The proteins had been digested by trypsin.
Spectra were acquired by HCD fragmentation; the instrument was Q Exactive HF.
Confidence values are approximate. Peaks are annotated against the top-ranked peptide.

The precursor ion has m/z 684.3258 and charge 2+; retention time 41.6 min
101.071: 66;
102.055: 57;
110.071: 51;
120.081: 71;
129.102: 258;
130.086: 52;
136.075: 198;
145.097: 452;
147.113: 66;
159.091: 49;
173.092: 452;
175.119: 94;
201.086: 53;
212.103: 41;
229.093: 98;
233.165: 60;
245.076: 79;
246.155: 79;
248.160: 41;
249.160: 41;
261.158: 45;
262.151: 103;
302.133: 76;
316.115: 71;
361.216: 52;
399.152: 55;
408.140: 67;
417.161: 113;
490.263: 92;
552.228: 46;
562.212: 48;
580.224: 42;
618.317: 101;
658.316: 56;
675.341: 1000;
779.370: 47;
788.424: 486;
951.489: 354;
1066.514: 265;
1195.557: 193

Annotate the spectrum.
175.119 is y_1 +R, 262.151 is y_2 +S, 361.216 is y_3 +V, 490.263 is y_4 +E, 618.317 is y_5 +Q, 675.341 is y_6 +G, 788.424 is y_7 +L, 951.489 is y_8 +Y, 1066.514 is y_9 +D, 1195.557 is y_10 +E, 173.092 is b_2 +TA, 302.133 is b_3 +E, 417.161 is b_4 +D, 580.224 is b_5 +Y, 658.316 is y_6-NH3, 399.152 is b_4-H2O, 562.212 is b_5-H2O, 145.097 is a_2, 552.228 is a_5, 201.086 is internal-AE, 245.076 is internal-ED, 316.115 is internal-AED, 408.140 is internal-EDY, 101.071 is immonium Q, 102.055 is immonium E, 136.075 is immonium Y

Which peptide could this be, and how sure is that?
TAEDYLGQEVSR
P(correct): 98%

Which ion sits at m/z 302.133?
Peak at m/z 302.133, assigned b_3: the first 3 residues (TAE), charge 1+.

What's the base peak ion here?
Ion: y_6. m/z: 675.341. Corresponds to the last 6 residues (GQEVSR), charge 1+.

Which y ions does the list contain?
y1, y2, y3, y4, y5, y6, y7, y8, y9 and y10.